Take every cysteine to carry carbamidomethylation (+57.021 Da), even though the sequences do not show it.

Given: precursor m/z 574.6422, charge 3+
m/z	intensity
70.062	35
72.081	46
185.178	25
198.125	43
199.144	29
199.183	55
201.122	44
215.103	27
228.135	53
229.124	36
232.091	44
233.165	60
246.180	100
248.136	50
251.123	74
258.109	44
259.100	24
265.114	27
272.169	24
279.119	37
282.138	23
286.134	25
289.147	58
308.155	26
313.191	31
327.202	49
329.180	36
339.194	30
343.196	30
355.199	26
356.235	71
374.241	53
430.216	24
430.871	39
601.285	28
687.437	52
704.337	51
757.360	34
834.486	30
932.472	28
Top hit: SPSKEEVMFLTVQVK [probable]
Calculated mass: 1720.9070 Da | Mass error: -1.3 ppm | Protein match: Alpha-2-macroglobulin (A2M, A0ABI7YCN6) | Protein positions: 83-97 | Protein's organism: Felis catus | Residues the ladder does not order: S1-V7, M8-F9, L10-V12, V14-K15
Marked peaks: 246.180 y2; 374.241 y3; 687.437 y6; 757.360 b7; 72.081 immonium V

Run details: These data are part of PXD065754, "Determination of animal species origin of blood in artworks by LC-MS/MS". The sample: extract: tryptic peptide digest. Digest: trypsin. Note that the instrument was timsTOF HT.